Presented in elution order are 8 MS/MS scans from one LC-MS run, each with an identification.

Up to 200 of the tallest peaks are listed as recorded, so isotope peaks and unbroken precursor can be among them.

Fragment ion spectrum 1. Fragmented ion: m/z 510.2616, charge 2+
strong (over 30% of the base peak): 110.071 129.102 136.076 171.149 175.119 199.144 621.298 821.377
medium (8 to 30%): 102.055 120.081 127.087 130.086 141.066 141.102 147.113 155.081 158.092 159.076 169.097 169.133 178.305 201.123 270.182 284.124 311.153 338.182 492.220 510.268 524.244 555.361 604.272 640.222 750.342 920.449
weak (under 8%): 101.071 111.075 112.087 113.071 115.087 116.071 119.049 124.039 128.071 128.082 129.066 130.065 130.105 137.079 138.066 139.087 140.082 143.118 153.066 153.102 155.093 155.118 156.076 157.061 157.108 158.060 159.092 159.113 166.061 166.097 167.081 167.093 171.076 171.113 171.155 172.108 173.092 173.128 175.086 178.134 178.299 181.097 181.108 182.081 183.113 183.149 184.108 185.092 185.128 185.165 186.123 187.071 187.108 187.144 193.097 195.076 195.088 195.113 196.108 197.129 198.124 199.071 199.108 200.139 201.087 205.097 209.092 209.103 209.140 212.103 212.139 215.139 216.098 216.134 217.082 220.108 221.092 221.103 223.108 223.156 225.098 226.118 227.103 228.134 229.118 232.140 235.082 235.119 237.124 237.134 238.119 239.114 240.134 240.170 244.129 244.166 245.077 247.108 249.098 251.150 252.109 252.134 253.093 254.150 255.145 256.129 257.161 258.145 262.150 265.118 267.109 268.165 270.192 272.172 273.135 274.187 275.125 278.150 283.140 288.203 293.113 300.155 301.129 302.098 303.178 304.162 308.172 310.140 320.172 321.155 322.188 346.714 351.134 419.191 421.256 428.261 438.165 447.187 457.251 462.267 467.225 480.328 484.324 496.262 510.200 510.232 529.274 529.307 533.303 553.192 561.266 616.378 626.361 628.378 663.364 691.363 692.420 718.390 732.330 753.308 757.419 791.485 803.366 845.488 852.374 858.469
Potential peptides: {"VVAEPGEYR": 0.99}
Calculated monoisotopic mass: 1018.5084 Da
Neutral mass: 1018.509 Da
Peak assignments:
102.055	immonium E
112.087	immonium R-NH3
127.087	int. PG-CO
136.076	immonium Y
137.079	immonium Y isotope
143.118	int. VA-CO
155.081	int. PG
157.108	y1-H2O
158.092	y1-NH3
159.076	int. GE-CO
171.113	int. VA
171.149	a2
173.092	int. AE-CO
175.119	y1
187.071	int. GE
199.108	int. EP-CO
199.144	b2
201.087	int. AE
209.092	int. EP-H2O
227.103	int. EP
265.118	int. EY-CO
270.182	b3
284.124	int. EPG
293.113	int. EY
300.155	int. VAE
311.153	y5(2+)
320.172	y2-H2O
321.155	y2-NH3
338.182	y2
447.187	int. PGEY
467.225	y3
524.244	y4
604.272	y5-NH3
621.298	y5
732.330	y6-H2O
750.342	y6
803.366	y7-H2O
821.377	y7
920.449	y8

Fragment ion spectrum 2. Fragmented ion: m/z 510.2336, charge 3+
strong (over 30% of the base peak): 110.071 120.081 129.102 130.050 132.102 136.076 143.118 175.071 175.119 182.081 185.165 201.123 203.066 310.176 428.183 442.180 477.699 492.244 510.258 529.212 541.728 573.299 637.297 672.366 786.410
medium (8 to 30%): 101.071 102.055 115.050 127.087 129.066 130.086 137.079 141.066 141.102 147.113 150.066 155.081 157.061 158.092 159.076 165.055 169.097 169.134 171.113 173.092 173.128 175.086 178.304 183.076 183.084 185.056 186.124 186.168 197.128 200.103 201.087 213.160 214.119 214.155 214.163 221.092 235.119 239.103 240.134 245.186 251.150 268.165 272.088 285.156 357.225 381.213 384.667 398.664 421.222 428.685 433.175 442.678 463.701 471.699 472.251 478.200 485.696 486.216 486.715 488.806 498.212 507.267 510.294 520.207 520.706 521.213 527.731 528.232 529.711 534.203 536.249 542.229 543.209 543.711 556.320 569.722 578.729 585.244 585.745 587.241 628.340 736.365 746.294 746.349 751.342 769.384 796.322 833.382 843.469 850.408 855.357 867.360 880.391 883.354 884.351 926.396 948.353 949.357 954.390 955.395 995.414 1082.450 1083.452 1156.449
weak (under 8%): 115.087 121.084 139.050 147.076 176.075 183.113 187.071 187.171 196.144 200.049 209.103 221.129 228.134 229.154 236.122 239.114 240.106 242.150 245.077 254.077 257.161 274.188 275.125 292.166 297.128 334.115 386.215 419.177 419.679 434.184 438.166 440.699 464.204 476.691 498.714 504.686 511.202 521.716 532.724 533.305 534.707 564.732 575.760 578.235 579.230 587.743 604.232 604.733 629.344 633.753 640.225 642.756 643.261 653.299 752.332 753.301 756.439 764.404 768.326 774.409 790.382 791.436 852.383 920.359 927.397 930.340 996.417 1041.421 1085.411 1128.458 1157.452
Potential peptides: {"DSSDEEREHAQIL": 0.85}
Calculated monoisotopic mass: 1527.6801 Da
Neutral mass: 1527.679 Da
Peak assignments:
101.071	immonium Q
102.055	immonium E
110.071	immonium H
132.102	y1
175.071	a2
176.075	a2 isotope
185.056	b2-H2O
203.066	b2
245.186	y2
272.088	b3-H2O
534.203	b9-H2O(2+)
534.707	b9-H2O(2+) isotope
543.209	b9(2+)
543.711	b9(2+) isotope
569.722	b10-H2O(2+)
578.729	b10(2+)
579.230	b10(2+) isotope
633.753	b11-H2O(2+)
642.756	b11(2+)
643.261	b11(2+) isotope
920.359	a8
930.340	b8-H2O
948.353	b8
949.357	b8 isotope
1085.411	b9
1128.458	a10
1156.449	b10
1157.452	b10 isotope

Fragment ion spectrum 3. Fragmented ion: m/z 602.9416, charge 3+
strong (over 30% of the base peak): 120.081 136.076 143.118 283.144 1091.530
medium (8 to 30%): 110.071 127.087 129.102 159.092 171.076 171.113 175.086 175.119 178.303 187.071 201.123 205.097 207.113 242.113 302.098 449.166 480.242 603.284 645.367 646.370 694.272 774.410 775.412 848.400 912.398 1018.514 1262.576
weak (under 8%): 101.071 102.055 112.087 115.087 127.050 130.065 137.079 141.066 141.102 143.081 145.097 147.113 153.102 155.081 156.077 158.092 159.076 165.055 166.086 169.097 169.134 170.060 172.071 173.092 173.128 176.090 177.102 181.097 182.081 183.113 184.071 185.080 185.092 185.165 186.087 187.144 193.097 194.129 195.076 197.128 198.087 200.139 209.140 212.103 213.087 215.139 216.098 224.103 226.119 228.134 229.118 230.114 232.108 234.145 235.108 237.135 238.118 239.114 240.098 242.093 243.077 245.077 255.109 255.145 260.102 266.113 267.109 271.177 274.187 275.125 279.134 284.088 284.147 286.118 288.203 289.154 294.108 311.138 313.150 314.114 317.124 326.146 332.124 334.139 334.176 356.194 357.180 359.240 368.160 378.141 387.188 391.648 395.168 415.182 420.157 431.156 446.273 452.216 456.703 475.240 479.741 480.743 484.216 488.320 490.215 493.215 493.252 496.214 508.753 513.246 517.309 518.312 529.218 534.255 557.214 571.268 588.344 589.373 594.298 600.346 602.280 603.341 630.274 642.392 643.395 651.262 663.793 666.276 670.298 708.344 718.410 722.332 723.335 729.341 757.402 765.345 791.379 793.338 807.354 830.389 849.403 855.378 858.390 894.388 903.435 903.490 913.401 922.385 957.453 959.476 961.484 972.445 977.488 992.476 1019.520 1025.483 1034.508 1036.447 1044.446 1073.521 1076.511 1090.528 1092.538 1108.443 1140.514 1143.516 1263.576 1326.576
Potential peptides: {"VAYFGEDIGM[Oxidation]NTHHVT": 0.90}
Calculated monoisotopic mass: 1805.8043 Da
Neutral mass: 1805.803 Da
Peak assignments:
102.055	y1-H2O
110.071	immonium H
120.081	immonium F
136.076	immonium Y
137.079	immonium Y isotope
143.118	a2
153.102	b2-H2O
171.113	b2
201.123	y2-H2O
284.088	int. GED-H2O
302.098	int. GED
334.139	int. FGE
334.176	b3
356.194	y3
368.160	int. YFG
415.182	int. GEDI
420.157	int. GM[Oxidation]NT
449.166	int. FGED
456.703	y8(2+)
475.240	y4-H2O
490.215	int. NTHH
493.252	y4
513.246	y9(2+)
594.298	y5
663.793	y12(2+)
708.344	y6
791.379	y7-CH4SO
848.400	y8-CH4SO
849.403	y8-CH4SO isotope
855.378	y7
894.388	y8-H2O
912.398	y8
913.401	y8 isotope
961.484	y9-CH4SO
1025.483	y9
1076.511	y10-CH4SO
1140.514	y10
1262.576	y12-CH4SO
1263.576	y12-CH4SO isotope
1326.576	y12

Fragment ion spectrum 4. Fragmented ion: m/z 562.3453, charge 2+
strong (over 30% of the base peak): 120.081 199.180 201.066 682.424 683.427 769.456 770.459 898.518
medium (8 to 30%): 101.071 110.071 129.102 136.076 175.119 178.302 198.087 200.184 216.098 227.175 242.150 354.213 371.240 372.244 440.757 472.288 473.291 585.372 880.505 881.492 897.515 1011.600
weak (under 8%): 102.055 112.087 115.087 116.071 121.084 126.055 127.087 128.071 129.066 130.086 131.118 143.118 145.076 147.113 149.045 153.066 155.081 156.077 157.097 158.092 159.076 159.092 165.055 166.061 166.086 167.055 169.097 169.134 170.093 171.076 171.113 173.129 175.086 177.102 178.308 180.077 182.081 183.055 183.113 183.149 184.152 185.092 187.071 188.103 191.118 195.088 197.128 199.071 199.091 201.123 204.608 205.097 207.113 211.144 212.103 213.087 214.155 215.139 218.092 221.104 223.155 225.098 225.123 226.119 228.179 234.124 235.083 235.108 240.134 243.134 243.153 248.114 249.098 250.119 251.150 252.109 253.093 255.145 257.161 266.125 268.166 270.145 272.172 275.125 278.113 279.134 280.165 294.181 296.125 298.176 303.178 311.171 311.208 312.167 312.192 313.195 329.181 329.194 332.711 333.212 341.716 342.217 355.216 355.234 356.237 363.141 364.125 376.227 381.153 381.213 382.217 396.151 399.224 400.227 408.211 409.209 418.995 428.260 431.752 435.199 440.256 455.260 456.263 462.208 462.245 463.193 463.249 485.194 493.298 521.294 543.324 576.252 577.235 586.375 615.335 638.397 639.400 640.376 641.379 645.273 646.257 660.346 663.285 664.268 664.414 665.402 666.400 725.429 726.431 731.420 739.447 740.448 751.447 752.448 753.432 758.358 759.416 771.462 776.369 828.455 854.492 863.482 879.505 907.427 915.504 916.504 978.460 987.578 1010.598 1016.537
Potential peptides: {"LLQSPLTPVR": 0.99}
Calculated monoisotopic mass: 1122.6761 Da
Neutral mass: 1122.676 Da
Peak assignments:
101.071	immonium Q
112.087	immonium R-NH3
158.092	y1-NH3
175.119	y1
199.180	a2
200.184	a2 isotope
227.175	b2
228.179	b2 isotope
257.161	y2-NH3
280.165	int. SPL-H2O
294.181	int. PLT-H2O
298.176	int. SPL
311.171	int. LQS-H2O
312.192	int. PLT
313.195	int. PLT isotope
329.181	int. LQS
332.711	y6-H2O(2+)
341.716	y6(2+)
354.213	y3-NH3
355.216	y3-NH3 isotope
355.234	b3
356.237	b3 isotope
371.240	y3
372.244	y3 isotope
376.227	y7-H2O(2+)
399.224	int. SPLT
440.256	y8-H2O(2+)
455.260	y4-NH3
472.288	y4
473.291	y4 isotope
585.372	y5
664.414	y6-H2O
665.402	y6-NH3
682.424	y6
751.447	y7-H2O
769.456	y7
879.505	y8-H2O
897.515	y8
1010.598	y9

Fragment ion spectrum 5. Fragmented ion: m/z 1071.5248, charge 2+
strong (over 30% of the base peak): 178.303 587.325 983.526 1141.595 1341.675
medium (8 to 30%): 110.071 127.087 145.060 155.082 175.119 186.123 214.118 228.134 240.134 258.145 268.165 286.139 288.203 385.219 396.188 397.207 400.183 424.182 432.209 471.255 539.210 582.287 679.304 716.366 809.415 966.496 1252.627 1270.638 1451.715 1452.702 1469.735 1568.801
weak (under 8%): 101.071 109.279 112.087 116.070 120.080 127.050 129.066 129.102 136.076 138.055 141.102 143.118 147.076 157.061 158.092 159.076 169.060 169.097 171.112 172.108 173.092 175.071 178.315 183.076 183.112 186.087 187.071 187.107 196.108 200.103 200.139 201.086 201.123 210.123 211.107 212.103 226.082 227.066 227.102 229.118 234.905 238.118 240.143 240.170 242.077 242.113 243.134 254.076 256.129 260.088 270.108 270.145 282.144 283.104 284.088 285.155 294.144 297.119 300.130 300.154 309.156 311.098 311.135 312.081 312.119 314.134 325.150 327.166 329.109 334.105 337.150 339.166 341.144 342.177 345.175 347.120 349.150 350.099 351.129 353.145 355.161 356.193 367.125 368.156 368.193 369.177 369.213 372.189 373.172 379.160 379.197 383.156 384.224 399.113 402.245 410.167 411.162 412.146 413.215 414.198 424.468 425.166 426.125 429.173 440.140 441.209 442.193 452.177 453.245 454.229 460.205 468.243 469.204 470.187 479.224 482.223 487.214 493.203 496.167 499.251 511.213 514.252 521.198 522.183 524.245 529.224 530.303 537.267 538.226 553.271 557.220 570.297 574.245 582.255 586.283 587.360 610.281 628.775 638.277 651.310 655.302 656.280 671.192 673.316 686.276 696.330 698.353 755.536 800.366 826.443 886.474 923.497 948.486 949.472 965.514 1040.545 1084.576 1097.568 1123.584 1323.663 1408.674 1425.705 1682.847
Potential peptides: {"SSN[Deamidated]GINVQAEGTPGIEGQNIR": 0.95}
Calculated monoisotopic mass: 2141.0349 Da
Neutral mass: 2141.035 Da
Peak assignments:
101.071	immonium Q
112.087	immonium R-NH3
127.087	int. PG-CO
143.118	int. GI-CO
147.076	a2
155.082	int. PG
157.061	b2-H2O
158.092	y1-NH3
159.076	int. GT
169.060	int. EG-H2O
171.112	int. GI
172.108	int. QA-CO
173.092	int. AE-CO
175.071	b2
175.119	y1
183.076	int. AE-H2O
186.087	int. GQ
186.123	int. NV-CO
187.071	int. EG
200.103	int. QA
200.139	int. IN-CO
201.086	int. AE
214.118	int. NV
228.134	int. IN
238.118	int. GTP-H2O
242.077	int. SN[Deamidated]G-H2O
243.134	int. IE
256.129	int. GTP
260.088	int. SN[Deamidated]G
268.165	int. PGI
282.144	int. GIE-H2O
285.155	int. GIN
286.139	int. N[Deamidated]GI
288.203	y2
300.130	int. GQN
300.154	int. GIE
329.109	b4-H2O
342.177	int. NVQ
347.120	b4
356.193	int. QNI
369.213	int. TPGI
373.172	int. SN[Deamidated]GI
384.224	int. GINV
385.219	y3-NH3
397.207	int. PGIE
400.183	int. N[Deamidated]GIN
402.245	y3
413.215	int. NVQA
429.173	int. EGQN
432.209	a5
442.193	b5-H2O
454.229	int. PGIEG
460.205	b5
530.303	y4
557.220	b6-NH3
570.297	y5-NH3
574.245	b6
582.287	int. PGIEGQ
587.325	y5
655.302	b7-H2O
673.316	b7
698.353	y6-H2O
716.366	y6
886.474	y8
965.514	y9-H2O
966.496	y9-NH3
983.526	y9
1084.576	y10
1123.584	y11-H2O
1141.595	y11
1252.627	y12-H2O
1270.638	y12
1323.663	y13-H2O
1341.675	y13
1408.674	b15-H2O
1451.715	y14-H2O
1452.702	y14-NH3
1469.735	y14
1568.801	y15
1682.847	y16

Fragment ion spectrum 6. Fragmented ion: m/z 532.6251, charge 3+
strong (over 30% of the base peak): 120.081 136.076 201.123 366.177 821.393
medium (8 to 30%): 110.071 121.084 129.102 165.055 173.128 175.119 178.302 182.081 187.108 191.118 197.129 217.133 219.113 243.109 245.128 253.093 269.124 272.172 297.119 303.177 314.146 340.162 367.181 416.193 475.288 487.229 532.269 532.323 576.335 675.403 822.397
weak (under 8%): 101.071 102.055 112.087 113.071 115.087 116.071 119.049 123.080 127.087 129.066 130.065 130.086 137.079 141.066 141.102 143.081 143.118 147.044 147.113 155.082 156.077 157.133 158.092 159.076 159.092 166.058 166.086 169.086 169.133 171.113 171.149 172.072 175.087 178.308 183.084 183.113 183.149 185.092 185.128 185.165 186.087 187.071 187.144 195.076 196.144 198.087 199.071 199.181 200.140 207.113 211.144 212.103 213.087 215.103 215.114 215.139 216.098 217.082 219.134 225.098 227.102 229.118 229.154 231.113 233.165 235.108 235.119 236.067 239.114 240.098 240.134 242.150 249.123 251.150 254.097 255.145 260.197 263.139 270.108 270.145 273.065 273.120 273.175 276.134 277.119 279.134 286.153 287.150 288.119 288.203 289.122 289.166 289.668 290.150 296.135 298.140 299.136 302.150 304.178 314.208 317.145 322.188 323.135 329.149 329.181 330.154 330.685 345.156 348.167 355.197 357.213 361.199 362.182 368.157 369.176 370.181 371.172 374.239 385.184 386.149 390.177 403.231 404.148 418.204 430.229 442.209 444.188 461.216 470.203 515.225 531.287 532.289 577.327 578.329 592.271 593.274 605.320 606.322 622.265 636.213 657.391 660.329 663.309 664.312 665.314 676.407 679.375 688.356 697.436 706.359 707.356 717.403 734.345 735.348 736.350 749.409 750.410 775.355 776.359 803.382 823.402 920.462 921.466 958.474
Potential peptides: {"FRGPFTDVVTSQLK as its M+1 isotope": 0.99}
Calculated monoisotopic mass: 1593.8515 Da
Neutral mass: 1594.853 Da (M+1 peak)
Peak assignments:
101.071	immonium Q
112.087	immonium R-NH3
120.081	immonium F
121.084	immonium F isotope
129.102	y1-H2O
130.086	y1-NH3
147.113	y1
260.197	y2
287.150	b2-NH3
299.136	int. TSQ-H2O
302.150	int. GPF
317.145	int. TSQ
329.181	int. SQL
361.199	b3
430.229	int. TSQL
475.288	y4
532.289	precursor(3+)
576.335	y5
577.327	a5
578.329	a5 isotope
605.320	b5
606.322	b5 isotope
657.391	y6-H2O
675.403	y6
676.407	y6 isotope
688.356	b6-H2O
803.382	b7-H2O
821.393	b7
822.397	b7 isotope
823.402	b7 2nd isotope
920.462	b8
921.466	b8 isotope

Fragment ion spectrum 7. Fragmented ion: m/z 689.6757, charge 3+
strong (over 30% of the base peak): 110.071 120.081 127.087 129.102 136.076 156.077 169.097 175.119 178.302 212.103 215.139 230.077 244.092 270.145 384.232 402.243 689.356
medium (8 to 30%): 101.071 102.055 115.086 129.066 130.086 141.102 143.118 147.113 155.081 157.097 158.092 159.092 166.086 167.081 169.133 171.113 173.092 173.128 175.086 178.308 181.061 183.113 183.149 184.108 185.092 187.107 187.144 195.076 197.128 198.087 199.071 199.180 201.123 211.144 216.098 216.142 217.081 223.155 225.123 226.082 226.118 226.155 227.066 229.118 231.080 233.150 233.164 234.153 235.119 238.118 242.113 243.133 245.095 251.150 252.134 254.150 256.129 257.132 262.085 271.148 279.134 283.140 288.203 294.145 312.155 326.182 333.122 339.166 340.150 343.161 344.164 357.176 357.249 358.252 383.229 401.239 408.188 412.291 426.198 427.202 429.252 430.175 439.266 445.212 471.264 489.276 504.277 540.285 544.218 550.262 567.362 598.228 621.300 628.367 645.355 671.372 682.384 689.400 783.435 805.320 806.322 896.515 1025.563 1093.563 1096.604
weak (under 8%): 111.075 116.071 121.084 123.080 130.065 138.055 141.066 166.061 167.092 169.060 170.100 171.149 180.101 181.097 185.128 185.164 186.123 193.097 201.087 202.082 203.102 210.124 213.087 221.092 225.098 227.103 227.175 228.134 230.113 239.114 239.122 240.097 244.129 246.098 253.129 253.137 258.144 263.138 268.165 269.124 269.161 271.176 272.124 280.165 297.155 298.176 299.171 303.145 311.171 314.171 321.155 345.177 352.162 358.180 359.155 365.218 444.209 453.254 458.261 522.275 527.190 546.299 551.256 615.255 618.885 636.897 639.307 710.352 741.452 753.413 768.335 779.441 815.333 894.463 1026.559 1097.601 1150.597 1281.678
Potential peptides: {"QDLPNAM[Oxidation]NAAEITDKLGLH": 0.99}
Calculated monoisotopic mass: 2066.0103 Da
Neutral mass: 2066.005 Da
Peak assignments:
101.071	a1
102.055	immonium E
110.071	immonium H
111.075	immonium H isotope
156.077	y1
216.098	a2
226.082	b2-H2O
227.066	b2-NH3
244.092	b2
245.095	b2 isotope
246.098	b2 2nd isotope
251.150	y2-H2O
269.161	y2
272.124	int. AAE
283.140	int. PNA
314.171	int. AEI
326.182	y3
333.122	int. NAM[Oxidation]
339.166	b3-H2O
340.150	b3-NH3
345.177	int. TDK
357.176	b3
358.180	b3 isotope
412.291	int. KLGL
430.175	int. PNAM[Oxidation]
439.266	y4
458.261	int. ITDK
504.277	y9-H2O(2+)
540.285	y10-NH3(2+)
544.218	int. PNAM[Oxidation]N
550.262	b5-H2O
567.362	y5
615.255	int. PNAM[Oxidation]NA
621.300	b6-H2O
639.307	b6
682.384	y6
768.335	b7-H2O
783.435	y7
896.515	y8
1025.563	y9
1026.559	y9 isotope
1096.604	y10
1097.601	y10 isotope
1281.678	y12

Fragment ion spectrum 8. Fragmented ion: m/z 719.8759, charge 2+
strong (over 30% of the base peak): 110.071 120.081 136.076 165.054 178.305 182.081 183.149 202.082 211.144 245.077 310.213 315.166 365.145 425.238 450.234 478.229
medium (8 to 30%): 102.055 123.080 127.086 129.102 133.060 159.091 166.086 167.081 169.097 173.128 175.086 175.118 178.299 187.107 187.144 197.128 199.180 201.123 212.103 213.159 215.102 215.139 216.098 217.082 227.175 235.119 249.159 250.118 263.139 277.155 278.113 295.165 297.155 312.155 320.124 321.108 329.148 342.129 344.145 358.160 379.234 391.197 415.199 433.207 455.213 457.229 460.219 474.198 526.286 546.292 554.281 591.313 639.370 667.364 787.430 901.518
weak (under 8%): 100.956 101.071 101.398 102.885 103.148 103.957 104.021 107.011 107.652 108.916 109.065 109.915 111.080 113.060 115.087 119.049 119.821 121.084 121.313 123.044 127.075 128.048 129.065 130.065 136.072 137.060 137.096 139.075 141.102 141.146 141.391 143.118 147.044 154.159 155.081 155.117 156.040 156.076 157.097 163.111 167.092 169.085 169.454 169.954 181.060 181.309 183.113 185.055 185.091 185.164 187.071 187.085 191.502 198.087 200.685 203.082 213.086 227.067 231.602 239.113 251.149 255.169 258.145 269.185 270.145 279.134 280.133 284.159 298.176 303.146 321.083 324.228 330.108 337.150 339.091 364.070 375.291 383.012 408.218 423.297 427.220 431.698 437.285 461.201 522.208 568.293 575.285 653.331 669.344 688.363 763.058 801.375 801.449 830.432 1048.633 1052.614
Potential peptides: {"LSNYLPLVDELY": 0.98}
Calculated monoisotopic mass: 1437.7391 Da
Neutral mass: 1437.737 Da
Peak assignments:
102.055	immonium E
136.076	immonium Y
173.128	a2
182.081	y1
183.113	b2-H2O
201.123	b2
277.155	y2-H2O
295.165	y2
297.155	b3-H2O
315.166	b3
450.234	a4
460.219	b4-H2O
461.201	b4-NH3
478.229	b4
591.313	b5
688.363	b6
801.449	b7
830.432	y7-H2O

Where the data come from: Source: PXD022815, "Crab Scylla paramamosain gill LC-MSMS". Taxonomy: Scylla paramamosain. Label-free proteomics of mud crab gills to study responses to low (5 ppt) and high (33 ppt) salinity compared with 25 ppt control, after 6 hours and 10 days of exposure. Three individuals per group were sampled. Cleavage enzyme: trypsin. The measurements used Orbitrap Fusion Lumos as the mass spectrometer and HCD for fragmentation.